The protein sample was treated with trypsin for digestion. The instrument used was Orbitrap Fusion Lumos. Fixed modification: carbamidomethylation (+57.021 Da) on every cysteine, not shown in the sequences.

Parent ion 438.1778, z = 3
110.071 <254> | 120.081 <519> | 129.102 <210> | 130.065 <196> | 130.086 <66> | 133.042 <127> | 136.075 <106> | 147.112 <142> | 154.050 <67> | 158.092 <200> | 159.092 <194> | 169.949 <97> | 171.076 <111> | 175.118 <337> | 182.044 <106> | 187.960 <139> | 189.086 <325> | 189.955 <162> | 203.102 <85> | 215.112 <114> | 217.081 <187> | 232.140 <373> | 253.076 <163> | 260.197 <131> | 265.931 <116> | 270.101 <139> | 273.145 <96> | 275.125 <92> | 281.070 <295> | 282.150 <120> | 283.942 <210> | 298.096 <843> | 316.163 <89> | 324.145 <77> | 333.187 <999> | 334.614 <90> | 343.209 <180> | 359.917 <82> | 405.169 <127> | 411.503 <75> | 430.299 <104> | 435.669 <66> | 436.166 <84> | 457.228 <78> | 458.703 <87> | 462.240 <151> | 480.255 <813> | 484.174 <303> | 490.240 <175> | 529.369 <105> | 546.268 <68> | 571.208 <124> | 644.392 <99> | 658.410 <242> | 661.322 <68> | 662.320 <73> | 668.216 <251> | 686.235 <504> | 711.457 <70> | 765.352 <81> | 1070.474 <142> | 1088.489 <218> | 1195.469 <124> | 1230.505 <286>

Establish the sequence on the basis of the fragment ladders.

For the precursor at m/z 438.1778 in charge state 3+, the neutral mass is 1311.512 Da.

y ions in order from the C-terminus, measured from water plus a proton (19.018):
y1 175.118: +156.100 = R
y2 232.140: +57.022 = G
y3 333.187: +101.047 = T
y4 480.255: +147.068 = F
How far from the last y ion to MH+? 832.26 = an unresolved gap

b ions read from the N-terminal end; the starting point is a proton (1.007):
b2 298.096: +297.089 = possibly C(+57.02) + H
b3 484.174: +186.078 = W
b4 571.208: +87.034 = S
b5 686.235: +115.027 = D

Across the two ladders, b 686.235 to the complement of y 480.255: 147.04 = M(+15.99)

What the steps support is <gap 297.089>WSDM(+15.99)FTGR; they leave the rest open.

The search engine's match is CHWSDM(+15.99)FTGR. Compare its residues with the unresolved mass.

C(+57.02)H weighs 297.090, for the gap of 297.089.
Whole peptide: calculated 1311.512 Da, measured 1311.512.

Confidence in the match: confident, 99%
Labelled peaks:
ion	m/z
H immonium	110.071
F immonium	120.081
a1	133.042
y1-NH3	158.092
W immonium	159.092
y1	175.118
y2-NH3	215.112
y2	232.140
a2	270.101
b2	298.096
y3-NH3	316.163
int. HW	324.145
y3	333.187
b5-H2O^2	334.614
y4-H2O	462.240
y4	480.255
b3	484.174
b4	571.208
b5-H2O	668.216
b5	686.235
y7-CH4SO	765.352
y9-CH4SO	1088.489